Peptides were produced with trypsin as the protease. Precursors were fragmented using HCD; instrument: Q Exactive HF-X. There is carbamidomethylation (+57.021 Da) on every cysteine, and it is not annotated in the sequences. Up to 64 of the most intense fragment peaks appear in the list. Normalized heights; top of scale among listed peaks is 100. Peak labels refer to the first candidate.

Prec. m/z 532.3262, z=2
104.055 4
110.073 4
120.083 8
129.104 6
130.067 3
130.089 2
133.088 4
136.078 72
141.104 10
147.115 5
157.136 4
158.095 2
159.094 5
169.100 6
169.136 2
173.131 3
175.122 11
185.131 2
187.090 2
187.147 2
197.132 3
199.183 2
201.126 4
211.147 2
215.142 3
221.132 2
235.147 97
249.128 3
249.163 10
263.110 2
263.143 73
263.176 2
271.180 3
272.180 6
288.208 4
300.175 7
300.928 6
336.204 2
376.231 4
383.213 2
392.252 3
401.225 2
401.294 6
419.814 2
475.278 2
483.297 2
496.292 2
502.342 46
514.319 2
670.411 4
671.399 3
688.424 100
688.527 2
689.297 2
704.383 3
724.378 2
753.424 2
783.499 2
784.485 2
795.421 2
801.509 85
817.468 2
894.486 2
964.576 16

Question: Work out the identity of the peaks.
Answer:
imm. Y: 136.078
y1-NH3: 158.095
imm. W: 159.094
y1: 175.122
internal TI-CO: 187.147
internal TI-H2O: 197.132
internal TI: 215.142
a2: 235.147
b2: 263.143
y2-NH3: 271.180
internal IW-CO: 272.180
y2: 288.208
internal IW: 300.175
y5-NH3^2: 336.204
b3: 376.231
internal IWT-H2O: 383.213
y6-H2O^2: 392.252
internal IWT: 401.225
y3: 401.294
y4: 502.342
y5-H2O: 670.411
y5-NH3: 671.399
y5: 688.424
y6-H2O: 783.499
y6-NH3: 784.485
y6: 801.509
y7: 964.576

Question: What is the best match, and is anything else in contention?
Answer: VYIWTIIR
Assignment confidence: 0.99

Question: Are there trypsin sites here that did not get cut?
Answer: No, none.